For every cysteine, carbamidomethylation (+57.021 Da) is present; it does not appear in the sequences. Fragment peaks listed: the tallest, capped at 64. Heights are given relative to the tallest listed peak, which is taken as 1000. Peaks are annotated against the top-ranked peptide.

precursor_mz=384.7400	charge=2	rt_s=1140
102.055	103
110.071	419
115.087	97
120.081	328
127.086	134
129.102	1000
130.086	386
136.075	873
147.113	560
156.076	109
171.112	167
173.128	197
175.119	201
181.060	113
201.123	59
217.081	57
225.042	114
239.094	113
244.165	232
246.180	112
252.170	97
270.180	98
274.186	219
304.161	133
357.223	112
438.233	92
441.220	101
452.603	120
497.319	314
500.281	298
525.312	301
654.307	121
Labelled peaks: {"147.11": "y1+", "244.17": "y2+", "201.12": "b2+", "357.22": "b3+", "525.31": "b5+", "129.10": "y1-H2O+", "130.09": "y1-NH3+", "173.13": "a2+", "497.32": "a5+"}
Sequence: SIRPAPK - probable, 95%
Mods: none; Molecular formula: C34H61N11O9; Bonds covered: 4 of 6; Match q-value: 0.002

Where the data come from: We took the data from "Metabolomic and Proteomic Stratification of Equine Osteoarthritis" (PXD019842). Biological source: Equus caballus. Conditions of this sample: material: synovial fluid; extract: ProteoMiner depleted. Protein cleavage by trypsin. Source instrument: Q Exactive.